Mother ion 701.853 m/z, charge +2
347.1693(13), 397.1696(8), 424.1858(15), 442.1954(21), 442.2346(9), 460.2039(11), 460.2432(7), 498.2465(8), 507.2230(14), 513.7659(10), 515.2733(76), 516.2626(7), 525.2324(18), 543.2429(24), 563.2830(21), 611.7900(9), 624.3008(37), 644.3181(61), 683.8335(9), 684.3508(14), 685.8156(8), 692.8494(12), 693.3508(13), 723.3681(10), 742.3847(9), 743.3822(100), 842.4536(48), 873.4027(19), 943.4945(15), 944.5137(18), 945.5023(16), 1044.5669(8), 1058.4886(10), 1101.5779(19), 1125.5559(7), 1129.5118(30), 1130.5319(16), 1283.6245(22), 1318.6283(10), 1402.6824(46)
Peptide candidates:
- EATGTTVVEPGWR - 99%
PTMs: none
Formula: C61H95N17O21
Monoisotopic mass: 1401.6888 Da
Bonds covered: 7 of 12
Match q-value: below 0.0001
Protein match: N-methylhydantoinase HyuB (CCNA_02454, A0A0H3C9T9)
Protein's organism: Caulobacter vibrioides
Stretches of unproven order: E1-T3, P10-R13
Peak identities:
* 743.3822 = y6
* 515.2733 = y4
* 644.3181 = y5
* 842.4536 = y7
* 543.2429 = b6-H2O
* 442.1954 = b5-H2O
* 1101.5779 = y10
* 943.4945 = y8
* 693.3508 = p-NH3 2+
* 692.8494 = p-H2O 2+
* 460.2039 = b5
* 513.7659 = y9-H2O 2+
* 1044.5669 = y9
* 498.2465 = y4-NH3

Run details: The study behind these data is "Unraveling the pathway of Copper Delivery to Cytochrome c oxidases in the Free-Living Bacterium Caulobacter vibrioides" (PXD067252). The sample was sourced from Caulobacter vibrioides NA1000. Sample details: strain: NA1000; material: whole cells. For digestion, trypsin was used. MS/MS acquired on timsTOF Pro.